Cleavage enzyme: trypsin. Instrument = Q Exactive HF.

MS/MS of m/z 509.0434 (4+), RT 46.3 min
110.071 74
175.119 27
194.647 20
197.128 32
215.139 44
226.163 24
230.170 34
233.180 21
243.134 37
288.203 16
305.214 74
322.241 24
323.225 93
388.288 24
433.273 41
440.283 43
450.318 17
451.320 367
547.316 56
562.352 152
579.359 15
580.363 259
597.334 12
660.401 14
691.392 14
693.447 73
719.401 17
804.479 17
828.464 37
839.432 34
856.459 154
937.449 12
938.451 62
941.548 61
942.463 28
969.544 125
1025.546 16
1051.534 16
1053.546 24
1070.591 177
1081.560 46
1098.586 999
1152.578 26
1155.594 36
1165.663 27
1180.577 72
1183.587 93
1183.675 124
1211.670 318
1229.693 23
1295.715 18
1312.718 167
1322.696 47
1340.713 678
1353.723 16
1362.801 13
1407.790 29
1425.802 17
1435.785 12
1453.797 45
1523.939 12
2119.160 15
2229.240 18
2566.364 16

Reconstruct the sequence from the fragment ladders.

Precursor m/z = 509.0434, charge = 4+, neutral mass = 2032.144 Da.

Stepping through the y ions from the C-terminus, beginning from water plus a proton (19.018):
y1 451.320: +432.302 = K(+304.21)
y2 580.363: +129.043 = E
y3 693.447: +113.084 = L/I
Step from the final y ion to the whole peptide (MH+): 1339.70 = a gap, left open

b ladder (N-terminus first), start = proton (1.007):
b 719.401: +718.394 = a gap, left open
b 856.459: +137.058 = H
b 969.544: +113.085 = L/I
b 1098.586: +129.042 = E
b 1211.670: +113.084 = L/I
b 1340.713: +129.043 = E
b 1453.797: +113.084 = L/I
Delta mass, final b ion to full peptide (MH+ minus water): 561.34 = a gap (could be E + K(+304.21), in either order)

That gives <gap 718.394>HLELELEK(+304.21); these steps do not settle the rest. I and L are not distinguished.

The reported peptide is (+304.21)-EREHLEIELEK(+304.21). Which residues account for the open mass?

718.394 = (+304.21)-ERE (calculated 718.393)
Calculated mass 2032.145 Da; observed 2032.144 Da.

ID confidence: very strong, 99%
Fragment ions: 451.320 = y1 +K(+304.21); 226.163 = y1++; 580.363 = y2 +E; 693.447 = y3 +L; 719.401 = b3 +(+304.21)-ERE; 856.459 = b4 +H; 969.544 = b5 +L; 1098.586 = b6 +E; 1211.670 = b7 +I; 1340.713 = b8 +E; 1453.797 = b9 +L; 562.352 = y2-H2O; 804.479 = y4-H2O; 1425.802 = y9-H2O; 839.432 = b4-NH3; 1081.560 = b6-NH3; 597.334 = b7-H2O++; 1322.696 = b8-H2O; 1435.785 = b9-H2O; 828.464 = a4; 941.548 = a5; 1070.591 = a6; 1183.675 = a7; 1312.718 = a8; 215.139 = int(LE-CO); 243.134 = int(LE); 110.071 = imm. H; 305.214 = whole tag